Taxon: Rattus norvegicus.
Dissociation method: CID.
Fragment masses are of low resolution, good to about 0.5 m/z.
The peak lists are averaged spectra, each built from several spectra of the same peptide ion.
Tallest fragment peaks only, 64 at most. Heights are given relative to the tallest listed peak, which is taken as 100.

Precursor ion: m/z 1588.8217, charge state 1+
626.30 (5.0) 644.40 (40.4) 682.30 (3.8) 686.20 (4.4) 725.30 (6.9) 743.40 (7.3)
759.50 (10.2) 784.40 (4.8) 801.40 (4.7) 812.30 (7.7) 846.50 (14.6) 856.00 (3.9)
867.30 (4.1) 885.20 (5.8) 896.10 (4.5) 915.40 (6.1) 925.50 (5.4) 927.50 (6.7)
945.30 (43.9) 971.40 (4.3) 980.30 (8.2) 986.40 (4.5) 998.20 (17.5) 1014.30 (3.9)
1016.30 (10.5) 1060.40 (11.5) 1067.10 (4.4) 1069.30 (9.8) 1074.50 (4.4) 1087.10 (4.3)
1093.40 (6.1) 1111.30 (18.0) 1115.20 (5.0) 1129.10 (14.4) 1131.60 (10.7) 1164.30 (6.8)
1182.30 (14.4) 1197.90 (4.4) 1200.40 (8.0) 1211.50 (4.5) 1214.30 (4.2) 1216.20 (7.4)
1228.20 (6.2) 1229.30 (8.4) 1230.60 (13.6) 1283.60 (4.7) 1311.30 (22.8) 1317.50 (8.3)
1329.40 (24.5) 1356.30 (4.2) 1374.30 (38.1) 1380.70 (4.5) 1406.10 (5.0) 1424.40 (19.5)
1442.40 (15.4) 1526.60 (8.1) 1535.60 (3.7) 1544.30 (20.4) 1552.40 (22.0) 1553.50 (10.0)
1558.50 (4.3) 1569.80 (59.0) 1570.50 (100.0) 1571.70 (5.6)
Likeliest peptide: LTGWADVSDALAELK
Conf.: 99%
Theoretical neutral mass: 1587.8144 Da
Backbone bonds with an ion: 9 of 14
Protein: Solute carrier family 2, facilitated glucose transporter member 4 (Slc2a4, P19357)
Labelled peaks:
ion	m/z
y6+ or b6+	644.40
y8+	846.50
y9+ or b9+	945.30
b10-H2O+	998.20
b10+	1016.30
y10+	1060.40
b11-H2O+	1111.30
y11+	1131.60
b12-H2O+	1182.30
b12+	1200.40
b13-H2O+	1311.30
y12+	1317.50
b13+	1329.40
y13+	1374.30
b14-H2O+	1424.40
b14+	1442.40
prec-H2O+	1570.50